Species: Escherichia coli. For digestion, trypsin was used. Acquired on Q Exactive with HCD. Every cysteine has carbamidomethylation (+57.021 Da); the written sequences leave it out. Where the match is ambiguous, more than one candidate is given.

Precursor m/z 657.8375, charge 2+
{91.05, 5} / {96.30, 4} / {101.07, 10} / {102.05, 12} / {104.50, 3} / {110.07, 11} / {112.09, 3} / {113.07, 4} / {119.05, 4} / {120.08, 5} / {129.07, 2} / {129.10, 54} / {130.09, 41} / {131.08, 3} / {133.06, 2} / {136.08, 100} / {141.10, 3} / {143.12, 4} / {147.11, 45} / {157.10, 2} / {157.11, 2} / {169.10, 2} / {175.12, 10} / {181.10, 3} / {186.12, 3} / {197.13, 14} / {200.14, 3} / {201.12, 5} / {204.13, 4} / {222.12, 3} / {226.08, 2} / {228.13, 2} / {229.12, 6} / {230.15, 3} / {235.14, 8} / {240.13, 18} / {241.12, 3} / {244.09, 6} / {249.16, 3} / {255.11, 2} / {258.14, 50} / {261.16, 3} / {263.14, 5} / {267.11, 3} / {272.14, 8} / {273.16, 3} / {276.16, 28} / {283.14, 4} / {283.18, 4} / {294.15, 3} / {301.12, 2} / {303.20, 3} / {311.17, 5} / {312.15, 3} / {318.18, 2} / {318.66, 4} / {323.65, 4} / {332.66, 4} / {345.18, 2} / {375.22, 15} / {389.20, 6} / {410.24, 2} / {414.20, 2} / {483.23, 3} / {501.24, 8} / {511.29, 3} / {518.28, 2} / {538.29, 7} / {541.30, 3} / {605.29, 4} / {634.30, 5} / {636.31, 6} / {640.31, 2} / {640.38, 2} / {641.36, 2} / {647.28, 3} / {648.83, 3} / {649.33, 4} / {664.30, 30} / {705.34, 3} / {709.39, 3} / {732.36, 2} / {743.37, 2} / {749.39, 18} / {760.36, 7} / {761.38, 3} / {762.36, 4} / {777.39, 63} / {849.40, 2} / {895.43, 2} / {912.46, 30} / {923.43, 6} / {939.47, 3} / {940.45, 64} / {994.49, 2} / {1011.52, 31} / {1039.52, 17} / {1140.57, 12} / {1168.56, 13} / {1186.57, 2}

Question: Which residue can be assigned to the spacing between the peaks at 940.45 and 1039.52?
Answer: The distance between the peaks is 99.07, which fits the residue mass of valine (V), 99.07.

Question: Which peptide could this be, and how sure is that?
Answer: RDQTYLYVEK (prob. 0.99)

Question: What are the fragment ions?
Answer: 101.07 -> immonium Q, 102.05 -> immonium E, 112.09 -> immonium R-NH3, 129.10 -> y1-H2O, 130.09 -> y1-NH3, 136.08 -> immonium Y, 147.11 -> y1, 201.12 -> internal VE-CO, 229.12 -> internal VE, 235.14 -> internal YV-CO, 244.09 -> internal DQ, 255.11 -> b2-NH3, 258.14 -> y2-H2O, 263.14 -> internal YV, 272.14 -> b2, 276.16 -> y2, 323.65 -> b5-H2O++, 332.66 -> b5++, 375.22 -> y3, 389.20 -> b6++, 483.23 -> b4-H2O, 501.24 -> b4, 538.29 -> y4, 636.31 -> a5, 647.28 -> b5-NH3, 648.83 -> prec-H2O++, 649.33 -> prec-NH3++, 664.30 -> b5, 749.39 -> a6, 760.36 -> b6-NH3, 777.39 -> b6, 912.46 -> a7, 923.43 -> b7-NH3, 940.45 -> b7, 1011.52 -> a8, 1039.52 -> b8, 1140.57 -> y9-H2O, 1168.56 -> b9

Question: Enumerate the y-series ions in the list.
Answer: y1, y2, y3 and y4.

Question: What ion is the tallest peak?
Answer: Ion immonium Y is the peak at m/z 136.08: the immonium ion of tyrosine.